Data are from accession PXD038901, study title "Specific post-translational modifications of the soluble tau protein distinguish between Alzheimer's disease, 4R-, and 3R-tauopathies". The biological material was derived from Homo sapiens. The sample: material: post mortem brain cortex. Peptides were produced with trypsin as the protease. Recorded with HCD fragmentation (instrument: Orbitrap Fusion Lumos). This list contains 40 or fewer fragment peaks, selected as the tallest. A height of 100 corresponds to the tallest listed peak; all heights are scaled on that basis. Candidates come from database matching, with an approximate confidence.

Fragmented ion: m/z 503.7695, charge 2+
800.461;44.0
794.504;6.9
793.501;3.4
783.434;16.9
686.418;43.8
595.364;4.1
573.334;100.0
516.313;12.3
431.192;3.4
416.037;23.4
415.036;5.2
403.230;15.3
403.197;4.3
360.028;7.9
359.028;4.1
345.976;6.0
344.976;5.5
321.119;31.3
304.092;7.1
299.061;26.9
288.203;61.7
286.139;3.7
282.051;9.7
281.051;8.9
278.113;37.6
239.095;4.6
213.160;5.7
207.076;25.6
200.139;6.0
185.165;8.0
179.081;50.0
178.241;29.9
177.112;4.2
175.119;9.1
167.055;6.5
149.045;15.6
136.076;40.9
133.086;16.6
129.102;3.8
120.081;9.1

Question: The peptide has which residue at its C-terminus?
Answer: The residue is arginine (R).

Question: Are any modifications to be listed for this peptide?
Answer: Yes, report carbamylation on the N-terminus.

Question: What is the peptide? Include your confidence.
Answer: (carb)-YNLGLDLR 85%

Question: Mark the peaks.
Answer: {"y_1 +R": 175.12, "y_2 +L": 288.20, "y_3 +D": 403.23, "y_4 +L": 516.31, "y_5 +G": 573.33, "y_6 +L": 686.42, "y_7 +N": 800.46, "b_1 +(carb)-Y": 207.08, "b_2 +N": 321.12, "y_7-NH3": 783.43, "b_2-NH3": 304.09, "a_1": 179.08, "int(GLD)": 286.14, "immonium Y": 136.08}

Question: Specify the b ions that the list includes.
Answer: b1 and b2.

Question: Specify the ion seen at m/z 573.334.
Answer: That peak, m/z 573.334, is y_5: the last 5 residues (GLDLR), charge 1+.